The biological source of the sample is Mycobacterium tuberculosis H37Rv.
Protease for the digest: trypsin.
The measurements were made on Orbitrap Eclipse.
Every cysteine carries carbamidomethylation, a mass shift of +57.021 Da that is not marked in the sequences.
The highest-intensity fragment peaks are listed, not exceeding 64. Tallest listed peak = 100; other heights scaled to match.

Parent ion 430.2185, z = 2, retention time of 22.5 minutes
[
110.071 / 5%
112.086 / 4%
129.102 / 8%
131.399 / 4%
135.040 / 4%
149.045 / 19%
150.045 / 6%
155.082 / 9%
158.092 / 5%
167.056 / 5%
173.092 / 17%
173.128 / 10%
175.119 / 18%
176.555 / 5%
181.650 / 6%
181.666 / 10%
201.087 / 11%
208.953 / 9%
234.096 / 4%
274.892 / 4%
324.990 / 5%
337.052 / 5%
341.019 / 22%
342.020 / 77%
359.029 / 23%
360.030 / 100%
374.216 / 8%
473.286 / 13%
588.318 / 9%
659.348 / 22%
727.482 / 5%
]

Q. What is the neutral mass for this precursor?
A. That works out to 858.422 Da: (m/z − 1.00728) × 2.

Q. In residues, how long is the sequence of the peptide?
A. Length: 9 residues.

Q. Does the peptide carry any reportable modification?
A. No modifications to list.

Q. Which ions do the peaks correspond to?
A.
m/z 659.348: y7
m/z 175.119: y1
m/z 173.092: a2
m/z 473.286: y5
m/z 201.087: b2
m/z 374.216: y4
m/z 158.092: y1-NH3
m/z 112.086: Imm-R-NH3

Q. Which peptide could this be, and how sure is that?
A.
1) AEADVAAGR [confident, 99%]

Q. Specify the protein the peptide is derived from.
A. Possible alanine rich dehydrogenase (Rv2997, I6YAU3), residues 316 to 324.

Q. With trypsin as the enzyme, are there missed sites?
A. No, none.

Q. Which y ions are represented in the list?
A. y1, y4, y5 and y7.